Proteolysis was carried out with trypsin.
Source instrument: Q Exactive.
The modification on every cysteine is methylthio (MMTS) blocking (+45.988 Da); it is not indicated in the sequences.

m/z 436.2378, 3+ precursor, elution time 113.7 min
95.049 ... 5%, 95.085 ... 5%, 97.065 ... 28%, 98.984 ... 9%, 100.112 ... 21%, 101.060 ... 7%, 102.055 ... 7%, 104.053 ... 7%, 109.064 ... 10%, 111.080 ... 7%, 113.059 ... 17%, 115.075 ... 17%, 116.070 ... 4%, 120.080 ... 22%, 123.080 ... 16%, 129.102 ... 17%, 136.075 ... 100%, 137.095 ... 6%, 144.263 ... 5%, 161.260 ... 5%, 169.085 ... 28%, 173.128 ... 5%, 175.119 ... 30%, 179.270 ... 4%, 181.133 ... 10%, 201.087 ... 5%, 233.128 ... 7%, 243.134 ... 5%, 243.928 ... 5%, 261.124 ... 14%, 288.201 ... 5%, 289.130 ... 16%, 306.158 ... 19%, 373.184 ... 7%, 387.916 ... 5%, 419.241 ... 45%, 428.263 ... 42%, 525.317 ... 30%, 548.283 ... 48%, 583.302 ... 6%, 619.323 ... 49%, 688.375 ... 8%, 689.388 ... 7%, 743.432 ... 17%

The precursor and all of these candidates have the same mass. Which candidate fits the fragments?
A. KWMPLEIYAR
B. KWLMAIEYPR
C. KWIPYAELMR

Pick C, KWIPYAELMR. A count of matched b and y ions gives 1 for A, 3 for B and 8 for C.

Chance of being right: 0.99
Identified fragments:
175.12,y1
306.16,y2
419.24,y3
548.28,y4
619.32,y5
428.26,b3
525.32,b4
688.38,b5
289.13,y2-NH3
201.09,AE internal
233.13,PY-CO internal
243.13,EL internal
261.12,PY internal
102.06,imm E
104.05,imm M
136.08,imm Y